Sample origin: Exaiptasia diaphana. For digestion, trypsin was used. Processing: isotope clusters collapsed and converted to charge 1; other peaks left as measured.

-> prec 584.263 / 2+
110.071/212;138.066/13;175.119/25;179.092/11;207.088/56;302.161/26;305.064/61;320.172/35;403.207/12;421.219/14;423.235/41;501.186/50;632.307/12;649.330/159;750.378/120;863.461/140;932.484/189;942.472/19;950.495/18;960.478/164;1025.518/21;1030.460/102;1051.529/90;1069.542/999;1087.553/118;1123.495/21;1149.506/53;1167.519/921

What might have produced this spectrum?
HS(ph)ITPETFR (confidence 0.99)

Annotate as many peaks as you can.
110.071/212 H immonium;138.066/13 ?;175.119/25 y1;179.092/11 ?;207.088/56 b2-H3PO4;302.161/26 ?;305.064/61 b2;320.172/35 b3-H3PO4;403.207/12 ?;421.219/14 b4-H3PO4;423.235/41 y3;501.186/50 b4-H2O;632.307/12 y5-NH3;649.330/159 y5;750.378/120 y6;863.461/140 y7;932.484/189 y8-H3PO4;942.472/19 ?;950.495/18 ?;960.478/164 ?;1025.518/21 ?;1030.460/102 y8;1051.529/90 ?;1069.542/999 ?;1087.553/118 ?;1123.495/21 ?;1149.506/53 ?;1167.519/921 precursor

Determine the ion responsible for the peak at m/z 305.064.
The ion b2 accounts for m/z 305.064: the first 2 residues (HS), charge 1+.

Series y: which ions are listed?
y1, y3, y5, y6, y7 and y8.

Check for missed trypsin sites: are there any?
Zero missed sites.